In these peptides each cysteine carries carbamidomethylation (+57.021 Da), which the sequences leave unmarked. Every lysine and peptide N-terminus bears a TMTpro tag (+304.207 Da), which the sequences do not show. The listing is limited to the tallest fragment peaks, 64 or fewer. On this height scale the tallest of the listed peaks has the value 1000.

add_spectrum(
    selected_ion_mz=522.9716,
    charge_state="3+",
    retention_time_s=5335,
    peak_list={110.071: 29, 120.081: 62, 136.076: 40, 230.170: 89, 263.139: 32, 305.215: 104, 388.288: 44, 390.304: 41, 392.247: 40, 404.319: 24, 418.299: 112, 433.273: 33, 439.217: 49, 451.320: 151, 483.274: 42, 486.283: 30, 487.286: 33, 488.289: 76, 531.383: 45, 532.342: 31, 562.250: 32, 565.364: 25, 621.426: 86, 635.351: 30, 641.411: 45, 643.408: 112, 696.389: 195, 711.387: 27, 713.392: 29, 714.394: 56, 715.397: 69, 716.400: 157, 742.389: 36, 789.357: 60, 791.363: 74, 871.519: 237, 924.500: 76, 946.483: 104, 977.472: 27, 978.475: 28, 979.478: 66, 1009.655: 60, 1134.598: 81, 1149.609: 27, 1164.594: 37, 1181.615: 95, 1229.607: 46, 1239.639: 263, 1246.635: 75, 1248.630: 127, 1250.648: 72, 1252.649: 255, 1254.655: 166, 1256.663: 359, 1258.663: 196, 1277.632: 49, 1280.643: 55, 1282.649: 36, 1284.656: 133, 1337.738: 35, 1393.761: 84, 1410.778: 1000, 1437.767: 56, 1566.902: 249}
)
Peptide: LYDIDVAK with a sodium ion in place of a proton (+21.982 Da); the site is not settled
Assignment confidence: high, 90%
Next best: -
Precursor neutral mass: 1565.893 Da
Labelled peaks: 136.076 [imm(Y)], 305.215 [cleaved tag], 390.304 [a1], 418.299 [b1], 451.320 [y1], 621.426 [y3], 696.389 [b3], 871.519 [y5], 946.483 [b5], 1149.609 [y7], 1566.902 [parent]

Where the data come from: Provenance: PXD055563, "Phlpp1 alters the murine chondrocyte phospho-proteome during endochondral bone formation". Sample organism: Mus musculus. Conditions of this sample: material: chondrocytes; extract: total protein (unenriched); fraction: 07. The proteins underwent trypsin digestion. Instrument: Orbitrap Fusion Lumos.